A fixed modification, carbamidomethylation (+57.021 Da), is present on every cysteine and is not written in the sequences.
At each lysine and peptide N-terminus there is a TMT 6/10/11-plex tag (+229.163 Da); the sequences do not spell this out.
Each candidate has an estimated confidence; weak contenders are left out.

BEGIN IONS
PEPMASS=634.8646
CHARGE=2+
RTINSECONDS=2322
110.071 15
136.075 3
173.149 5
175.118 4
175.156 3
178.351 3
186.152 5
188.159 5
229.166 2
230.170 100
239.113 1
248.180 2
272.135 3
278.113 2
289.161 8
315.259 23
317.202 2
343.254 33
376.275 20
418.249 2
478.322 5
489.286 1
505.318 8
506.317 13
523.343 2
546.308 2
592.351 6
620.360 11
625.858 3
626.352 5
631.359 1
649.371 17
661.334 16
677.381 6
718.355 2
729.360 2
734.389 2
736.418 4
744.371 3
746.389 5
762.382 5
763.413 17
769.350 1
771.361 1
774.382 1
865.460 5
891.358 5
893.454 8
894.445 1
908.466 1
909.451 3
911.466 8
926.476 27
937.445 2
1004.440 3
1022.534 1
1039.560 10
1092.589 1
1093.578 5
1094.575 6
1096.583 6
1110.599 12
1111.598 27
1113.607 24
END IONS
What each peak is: 136.075 [imm(Y)]; 230.170 [cleaved tag]; 278.113 [internal-YN]; 315.259 [a1]; 343.254 [b1]; 376.275 [y1]; 478.322 [a2]; 505.318 [y2]; 506.317 [b2]; 592.351 [y3]; 620.360 [b3]; 625.858 [p-H2O²⁺]; 626.352 [p-NH3²⁺]; 631.359 [y4-H2O]; 649.371 [y4]; 677.381 [b4]; 763.413 [y5]; 865.460 [a6]; 893.454 [b6]; 908.466 [y6-H2O]; 909.451 [y6-NH3]; 926.476 [y6]
Possible sequences:
  LYNGSEK - 99%
Modifications: only the fixed ones | Formula: C51[13C]8H95N11[15N]2O17 | Calculated mass: 1267.7178 Da | Intensity explained: 59% | Neutral mass: 1267.715 Da

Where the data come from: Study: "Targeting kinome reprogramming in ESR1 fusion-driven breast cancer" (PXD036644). Species in the dataset: Homo sapiens and Mus musculus. Recorded for this sample: material: patient-derived xenograft tumor; clinical group: ER-positive breast cancer; fraction: 04. Proteolytic enzyme: trypsin. Note that the data were acquired on LTQ Orbitrap with HCD fragmentation.